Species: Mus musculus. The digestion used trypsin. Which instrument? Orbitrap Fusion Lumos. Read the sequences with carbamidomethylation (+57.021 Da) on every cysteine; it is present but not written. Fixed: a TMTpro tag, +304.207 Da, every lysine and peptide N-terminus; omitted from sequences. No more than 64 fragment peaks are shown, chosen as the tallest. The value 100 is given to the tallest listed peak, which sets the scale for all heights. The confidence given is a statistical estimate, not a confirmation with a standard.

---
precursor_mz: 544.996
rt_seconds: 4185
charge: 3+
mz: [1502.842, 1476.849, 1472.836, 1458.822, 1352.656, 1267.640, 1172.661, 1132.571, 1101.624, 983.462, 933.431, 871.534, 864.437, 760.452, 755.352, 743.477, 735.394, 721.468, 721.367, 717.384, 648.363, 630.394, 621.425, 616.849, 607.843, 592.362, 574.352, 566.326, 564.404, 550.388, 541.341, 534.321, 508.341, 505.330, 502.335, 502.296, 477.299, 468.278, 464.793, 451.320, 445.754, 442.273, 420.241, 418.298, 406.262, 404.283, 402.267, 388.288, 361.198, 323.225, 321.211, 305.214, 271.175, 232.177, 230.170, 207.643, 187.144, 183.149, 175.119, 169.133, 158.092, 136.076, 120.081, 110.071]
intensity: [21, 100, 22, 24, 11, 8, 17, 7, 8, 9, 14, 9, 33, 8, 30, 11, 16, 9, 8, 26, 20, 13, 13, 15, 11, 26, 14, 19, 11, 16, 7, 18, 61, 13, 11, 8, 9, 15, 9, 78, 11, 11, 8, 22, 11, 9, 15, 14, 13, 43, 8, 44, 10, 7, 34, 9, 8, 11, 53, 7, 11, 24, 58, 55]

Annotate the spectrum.
158.092 -> y1-NH3+, 175.119 -> y1+, 271.175 -> y2-NH3+, 305.214 -> tag ion, 445.754 -> b5++, 502.296 -> b6++, 502.335 -> y4+, 566.326 -> b7++, 607.843 -> b8-H2O++, 616.849 -> b8++, 630.394 -> y5+, 743.477 -> y6+, 871.534 -> y7+, 1101.624 -> y9+, 1172.661 -> y10+

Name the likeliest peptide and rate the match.
RATEQLQTILR (99%)

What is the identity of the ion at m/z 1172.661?
m/z 1172.661 corresponds to y10+, i.e. the last 10 residues (ATEQLQTILR), charge 1+.

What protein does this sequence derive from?
Importin-4 (Ipo4, Q8VI75), residues 23 to 33.

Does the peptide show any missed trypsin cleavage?
1, located after R1.

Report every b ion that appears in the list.
b5, b6, b7 and b8.